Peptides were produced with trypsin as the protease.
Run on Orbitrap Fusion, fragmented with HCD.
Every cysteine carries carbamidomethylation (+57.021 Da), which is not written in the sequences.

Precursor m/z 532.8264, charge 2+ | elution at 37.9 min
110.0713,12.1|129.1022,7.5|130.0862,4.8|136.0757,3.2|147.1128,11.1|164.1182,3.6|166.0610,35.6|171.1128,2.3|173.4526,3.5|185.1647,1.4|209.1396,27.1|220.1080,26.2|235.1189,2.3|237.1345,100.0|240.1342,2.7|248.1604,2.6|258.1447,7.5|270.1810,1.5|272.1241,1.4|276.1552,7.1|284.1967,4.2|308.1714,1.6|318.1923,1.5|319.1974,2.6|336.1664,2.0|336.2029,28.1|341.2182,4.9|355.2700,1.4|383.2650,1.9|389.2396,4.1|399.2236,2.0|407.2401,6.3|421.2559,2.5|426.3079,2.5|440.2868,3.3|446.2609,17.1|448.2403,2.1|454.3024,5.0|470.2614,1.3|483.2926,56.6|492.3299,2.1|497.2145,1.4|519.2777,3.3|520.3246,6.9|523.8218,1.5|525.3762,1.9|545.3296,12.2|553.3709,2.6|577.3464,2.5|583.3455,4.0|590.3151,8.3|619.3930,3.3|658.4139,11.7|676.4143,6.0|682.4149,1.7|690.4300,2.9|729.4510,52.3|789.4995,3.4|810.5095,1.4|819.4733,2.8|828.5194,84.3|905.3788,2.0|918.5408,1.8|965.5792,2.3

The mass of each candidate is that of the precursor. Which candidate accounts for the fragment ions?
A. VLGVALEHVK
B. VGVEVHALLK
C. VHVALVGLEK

Answer: C
Matched ions (b and y): 9 for A, 4 for B and 18 for C.

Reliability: confident, 99%
What each peak is:
- Imm-H, 110.0713
- y1-H2O, 129.1022
- y1-NH3, 130.0862
- y1, 147.1128
- int. VA, 171.1128
- a2, 209.1396
- b2, 237.1345
- y2-H2O, 258.1447
- int. LVG, 270.1810
- y2, 276.1552
- int. VAL, 284.1967
- int. HVA, 308.1714
- b3-H2O, 318.1923
- b3, 336.2029
- int. ALVG, 341.2182
- int. VALV, 383.2650
- y3, 389.2396
- int. VGLE, 399.2236
- b4, 407.2401
- int. HVAL, 421.2559
- y4, 446.2609
- y9²⁺, 483.2926
- a5, 492.3299
- b5, 520.3246
- p-H2O²⁺, 523.8218
- y5, 545.3296
- b6, 619.3930
- y6, 658.4139
- b7, 676.4143
- y7, 729.4510
- b8, 789.4995
- y8-H2O, 810.5095
- y8, 828.5194
- b9, 918.5408
- y9, 965.5792
Another precursor seems to contribute: GSTPHFDYVAAEATK/3 at m/z 531.92, with y2 248.1604, y3 319.1974, y4 448.2403, y5 519.2777, y6 590.3151, b8 905.3788